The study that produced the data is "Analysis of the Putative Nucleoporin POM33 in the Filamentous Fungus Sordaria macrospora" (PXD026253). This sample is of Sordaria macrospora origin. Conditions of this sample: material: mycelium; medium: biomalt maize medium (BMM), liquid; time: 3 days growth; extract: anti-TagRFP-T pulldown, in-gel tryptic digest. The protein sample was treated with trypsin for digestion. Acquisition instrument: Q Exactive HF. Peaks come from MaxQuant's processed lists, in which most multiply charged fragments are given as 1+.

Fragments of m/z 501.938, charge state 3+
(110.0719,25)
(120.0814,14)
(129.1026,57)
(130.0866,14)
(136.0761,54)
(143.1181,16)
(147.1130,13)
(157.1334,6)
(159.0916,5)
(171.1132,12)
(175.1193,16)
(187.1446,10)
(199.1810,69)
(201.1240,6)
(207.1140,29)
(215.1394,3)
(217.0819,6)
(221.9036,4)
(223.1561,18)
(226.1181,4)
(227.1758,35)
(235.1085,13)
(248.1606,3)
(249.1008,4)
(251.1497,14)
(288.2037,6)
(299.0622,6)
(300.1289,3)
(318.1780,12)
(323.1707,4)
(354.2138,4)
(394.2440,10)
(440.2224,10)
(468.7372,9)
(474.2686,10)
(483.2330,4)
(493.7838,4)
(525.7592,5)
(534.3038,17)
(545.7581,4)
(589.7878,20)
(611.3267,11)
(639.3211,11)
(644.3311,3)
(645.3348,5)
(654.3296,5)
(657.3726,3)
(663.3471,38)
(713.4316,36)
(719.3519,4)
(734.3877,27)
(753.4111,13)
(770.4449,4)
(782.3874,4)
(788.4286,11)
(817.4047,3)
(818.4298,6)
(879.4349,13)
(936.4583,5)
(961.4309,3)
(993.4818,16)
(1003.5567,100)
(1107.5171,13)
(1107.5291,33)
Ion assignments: y1 (147.11), y3 (318.18), y5 (474.27), y6 (611.33), y8 (782.39), y9 (879.43), y9^2 (440.22), y10 (936.46), y10^2 (468.74), y11 (993.48), y12^2 (525.76), y13 (1107.53), y14^2 (589.79), y15^2 (639.32), b2 (227.18), y1-18 (129.10), y1-17 (130.09), y13-17^2 (545.76), a2 (199.18), H immonium (110.07)
Proposed peptide: LIVAGGGGPGNHGVGNK - near certain
Modifications: none
Formula: C64H106N22O20
Calculated monoisotopic mass: 1502.7954 Da
Cleavages seen: 12 of 16
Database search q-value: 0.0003
From protein: Guanine nucleotide-exchange factor SEC12 (SMACR_06448, A0A8S8ZIM4)
Species: Sordaria macrospora
Order not fixed by the main ion series: G10-N11, G13-V14, G15-N16